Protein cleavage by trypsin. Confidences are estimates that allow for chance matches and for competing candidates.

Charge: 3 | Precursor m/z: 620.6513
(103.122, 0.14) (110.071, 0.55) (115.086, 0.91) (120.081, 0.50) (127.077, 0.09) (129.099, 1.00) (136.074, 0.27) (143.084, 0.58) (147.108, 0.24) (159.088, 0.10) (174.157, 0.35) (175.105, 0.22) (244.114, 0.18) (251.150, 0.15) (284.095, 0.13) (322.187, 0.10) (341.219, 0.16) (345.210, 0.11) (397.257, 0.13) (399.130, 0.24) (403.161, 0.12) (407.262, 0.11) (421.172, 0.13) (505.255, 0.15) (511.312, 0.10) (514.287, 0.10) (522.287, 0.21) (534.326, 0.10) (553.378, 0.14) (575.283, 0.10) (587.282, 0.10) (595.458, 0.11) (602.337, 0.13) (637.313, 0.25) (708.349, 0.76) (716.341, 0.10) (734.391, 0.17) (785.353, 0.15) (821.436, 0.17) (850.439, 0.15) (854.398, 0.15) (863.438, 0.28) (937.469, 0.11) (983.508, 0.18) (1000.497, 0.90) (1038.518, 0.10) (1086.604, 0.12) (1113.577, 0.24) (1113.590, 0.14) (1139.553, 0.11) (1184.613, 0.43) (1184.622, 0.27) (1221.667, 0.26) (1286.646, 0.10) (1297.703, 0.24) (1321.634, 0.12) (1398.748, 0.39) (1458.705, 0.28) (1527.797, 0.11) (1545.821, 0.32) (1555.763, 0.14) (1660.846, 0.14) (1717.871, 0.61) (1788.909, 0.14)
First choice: AAGDFTIAIHEAEHHIK
Estimated confidence: near certain
Runners-up: n/a
Formula: C83H126N24O25
Precursor mass error: -0.3 ppm
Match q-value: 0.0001
Neutral mass: 1858.932 Da
Peaks accounted for: 115.086 a2; 1000.497 y8; 1717.871 y15; 143.084 b2; 110.071 imm H; 120.081 imm F; 1184.613 y10; 1398.748 y12; 1545.821 y13; 863.438 y7; 1113.577 y9; 1297.703 y11; 734.391 y6; 251.150 internal IH; 850.439 y15-H2O++; 1660.846 y14; 1788.909 y16; 397.257 y3; 421.172 internal GDFT; 1527.797 y13-H2O; 322.187 internal AIH